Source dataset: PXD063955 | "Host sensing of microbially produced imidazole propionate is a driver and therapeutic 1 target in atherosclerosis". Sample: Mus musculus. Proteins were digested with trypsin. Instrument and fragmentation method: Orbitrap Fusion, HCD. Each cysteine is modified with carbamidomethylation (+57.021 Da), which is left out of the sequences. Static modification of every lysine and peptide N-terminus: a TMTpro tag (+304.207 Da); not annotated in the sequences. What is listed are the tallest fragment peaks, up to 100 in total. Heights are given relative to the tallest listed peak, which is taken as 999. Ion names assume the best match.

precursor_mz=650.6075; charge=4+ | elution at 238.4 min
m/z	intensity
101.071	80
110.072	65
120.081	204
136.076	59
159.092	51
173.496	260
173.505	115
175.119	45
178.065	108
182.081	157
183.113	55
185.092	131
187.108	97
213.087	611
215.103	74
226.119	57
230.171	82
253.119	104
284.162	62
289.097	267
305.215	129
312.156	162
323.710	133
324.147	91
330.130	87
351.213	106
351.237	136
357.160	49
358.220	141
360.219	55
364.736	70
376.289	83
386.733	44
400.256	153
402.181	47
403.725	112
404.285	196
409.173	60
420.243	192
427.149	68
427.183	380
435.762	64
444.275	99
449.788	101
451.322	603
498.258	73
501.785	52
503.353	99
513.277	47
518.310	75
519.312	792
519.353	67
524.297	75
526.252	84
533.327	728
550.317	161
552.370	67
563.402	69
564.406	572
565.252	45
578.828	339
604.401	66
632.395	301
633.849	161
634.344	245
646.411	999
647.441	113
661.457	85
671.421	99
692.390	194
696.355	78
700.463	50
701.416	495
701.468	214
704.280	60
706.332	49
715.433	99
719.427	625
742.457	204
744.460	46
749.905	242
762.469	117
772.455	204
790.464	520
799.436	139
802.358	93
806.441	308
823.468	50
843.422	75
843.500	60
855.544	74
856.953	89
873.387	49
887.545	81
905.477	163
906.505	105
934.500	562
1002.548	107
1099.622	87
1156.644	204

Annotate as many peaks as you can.
ion	m/z
y1 +K	451.32
y2 +L	564.41
y3 +H	701.47
y3^2	351.24
y4 +W	887.55
y4^2	444.28
y5^2 +D	501.79
y6 +P	1099.62
y6^2	550.32
y7 +G	1156.64
y7^2	578.83
y9^2 +VQ	692.39
y10^2 +D	749.91
y11^2 +V	799.44
y12^2 +D	856.95
y13^2 +P	905.48
b1 +V	404.29
b2 +D	519.31
b3 +I	632.40
b4 +S	719.43
b5 +A	790.46
b7 +PD	1002.55
y4-NH3^2	435.76
y8-H2O^2	633.85
y8-NH3^2	634.34
b4-H2O	701.42
b5-H2O	772.46
a1	376.29
a3	604.40
a5	762.47
internal PD-CO	185.09
internal DV-CO	187.11
internal PD	213.09
internal DV	215.10
internal PDV	312.16
internal WH	324.15
internal DVD	330.13
internal PDVD	427.18
internal PDVDV	526.25
immonium Q	101.07
immonium H	110.07
immonium W	159.09
whole tag	305.22

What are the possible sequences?
#1 VDISAPDVDVQGPDWHLK (prob. 0.99)

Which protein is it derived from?
AHNAK nucleoprotein (Ahnak, E9Q616), residues 1235 to 1252.